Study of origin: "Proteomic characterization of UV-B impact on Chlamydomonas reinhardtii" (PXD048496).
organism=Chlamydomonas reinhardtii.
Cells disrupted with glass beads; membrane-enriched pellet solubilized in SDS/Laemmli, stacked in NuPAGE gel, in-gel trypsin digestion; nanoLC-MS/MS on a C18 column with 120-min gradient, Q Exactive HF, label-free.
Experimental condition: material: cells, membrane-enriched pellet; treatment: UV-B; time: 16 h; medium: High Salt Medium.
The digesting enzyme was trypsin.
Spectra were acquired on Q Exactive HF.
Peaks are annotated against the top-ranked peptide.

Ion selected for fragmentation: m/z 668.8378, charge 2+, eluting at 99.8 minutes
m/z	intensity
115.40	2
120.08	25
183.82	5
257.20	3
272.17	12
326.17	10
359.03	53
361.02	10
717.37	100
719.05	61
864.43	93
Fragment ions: 272.17 -> y2 +PR, 717.37 -> y6, 864.43 -> y7 +F, 326.17 -> b3 +(pyro)-QTL, 120.08 -> Imm-F
Proposed peptide: (pyro)-QTLFFSATWPR
Posterior probability: 0.90
PTMs: cyclisation to pyroglutamate on the N-terminus
Molecular formula: C65H89N15O16
Precursor mass error: -0.1 ppm
Intensity explained: 64%
Bond coverage: 4 of 10
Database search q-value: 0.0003
Protein match: RNA helicase (CHLRE_01g021600v5, A0A2K3E652)
Residues: 304-314
Protein's organism: Chlamydomonas reinhardtii